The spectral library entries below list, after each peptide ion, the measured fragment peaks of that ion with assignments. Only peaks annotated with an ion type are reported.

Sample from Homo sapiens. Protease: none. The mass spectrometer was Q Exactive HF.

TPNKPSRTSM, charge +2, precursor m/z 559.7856
84.082 ... 1 "imm. K-NH3"; 87.056 ... 3 "imm. N"; 171.113 ... 4 "a2"; 199.108 ... 5 "b2"; 295.141 ... 2 "b3-H2O";
340.199 ... 3 "internal PNK"; 424.222 ... 1 "b4-NH3"; 441.245 ... 3 "b4"; 678.326 ... 53 "y6"; 806.423 ... 14 "y7";
920.464 ... 14 "y8"; 969.514 ... 3 "b9"; 1000.489 ... 4 "y9-NH3"; 1017.515 ... 19 "y9"; 1118.569 ... 100 "prec"
Posterior probability: 99%